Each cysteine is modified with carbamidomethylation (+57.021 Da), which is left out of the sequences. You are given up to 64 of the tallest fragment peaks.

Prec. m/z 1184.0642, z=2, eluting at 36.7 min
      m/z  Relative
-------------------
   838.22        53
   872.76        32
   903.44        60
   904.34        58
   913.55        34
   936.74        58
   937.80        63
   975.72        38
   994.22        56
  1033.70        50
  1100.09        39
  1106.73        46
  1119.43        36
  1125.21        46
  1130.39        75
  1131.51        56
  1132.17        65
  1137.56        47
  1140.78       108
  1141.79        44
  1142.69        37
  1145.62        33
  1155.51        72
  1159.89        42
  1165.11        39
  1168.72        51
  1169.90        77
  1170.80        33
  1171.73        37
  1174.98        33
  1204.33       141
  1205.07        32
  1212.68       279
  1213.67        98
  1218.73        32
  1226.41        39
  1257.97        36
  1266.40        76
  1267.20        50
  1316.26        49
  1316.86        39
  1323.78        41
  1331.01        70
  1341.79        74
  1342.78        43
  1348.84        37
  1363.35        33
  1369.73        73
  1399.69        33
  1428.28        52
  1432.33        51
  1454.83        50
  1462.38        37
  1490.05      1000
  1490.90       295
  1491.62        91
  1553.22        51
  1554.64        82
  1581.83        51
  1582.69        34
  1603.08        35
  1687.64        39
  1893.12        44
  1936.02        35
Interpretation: TGCIGTCYLEPIVDVVDPSGSK 90%
Mods: only the fixed ones
Elemental formula: C101H163N25O36S2
Precursor error: +0.2 ppm
Explained intensity: 18%
Backbone bonds with an ion: 5 of 21
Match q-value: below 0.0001
Precursor neutral mass: 2366.114 Da
Stretches of unproven order: T1-I4, G5-Y8, P11-V13, D14-K22
Peak assignments: 903.44 [y(9)], 913.55 [b(8)], 1137.56 [b(10)-H2O], 1155.51 [b(10)], 1212.68 [y(12)], 1213.67 [y(12) M+1], 1323.78 [y(13)-H2O], 1341.79 [y(13)], 1342.78 [y(13) M+1], 1454.83 [y(14)], 1936.02 [y(18)]

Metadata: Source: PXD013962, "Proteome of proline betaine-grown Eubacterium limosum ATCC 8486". The sample analysed here came from Eubacterium limosum. Recorded for this sample: strain: ATCC 8486; material: cells; medium: defined medium with 50 mM proline betaine; treatment: growth substrate proline betaine. Enzyme: trypsin. Spectrometer: Orbitrap Fusion. Fragment masses are of low resolution, good to about 0.5 m/z.